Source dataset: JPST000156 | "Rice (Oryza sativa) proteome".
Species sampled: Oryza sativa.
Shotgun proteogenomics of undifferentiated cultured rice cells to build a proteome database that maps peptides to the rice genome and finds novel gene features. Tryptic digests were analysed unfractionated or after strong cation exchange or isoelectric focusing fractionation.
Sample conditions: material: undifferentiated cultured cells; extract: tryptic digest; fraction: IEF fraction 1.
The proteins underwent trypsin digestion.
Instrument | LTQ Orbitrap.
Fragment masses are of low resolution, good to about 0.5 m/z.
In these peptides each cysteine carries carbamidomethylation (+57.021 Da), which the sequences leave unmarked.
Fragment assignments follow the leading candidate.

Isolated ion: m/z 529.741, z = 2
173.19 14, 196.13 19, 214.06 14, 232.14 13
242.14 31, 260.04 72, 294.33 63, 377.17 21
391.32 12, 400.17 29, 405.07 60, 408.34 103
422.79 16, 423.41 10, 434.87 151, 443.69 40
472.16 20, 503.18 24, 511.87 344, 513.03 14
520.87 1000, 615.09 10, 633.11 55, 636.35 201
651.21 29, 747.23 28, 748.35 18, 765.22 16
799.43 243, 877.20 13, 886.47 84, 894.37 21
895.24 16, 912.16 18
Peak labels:
294.33: y2 +FK
408.34: y3 +N
636.35: y5 +DL
799.43: y6 +Y
400.17: y6^2
886.47: y7 +S
443.69: y7^2
472.16: y8^2 +G
260.04: b3 +DGS
651.21: b6 +YDL
503.18: y4-18
434.87: y7-18^2
242.14: b3-18
405.07: b4-18
633.11: b6-18
747.23: b7-18
894.37: b8-18
520.87: p-18^2
Rank 1: DGSYDLNFK [firm, 99%]
Modified residues: none | Theoretical neutral mass: 1057.4716 Da | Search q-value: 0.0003 | Precursor neutral mass: 1057.467 Da | Residues the ladder does not order: D5-L6, F8-K9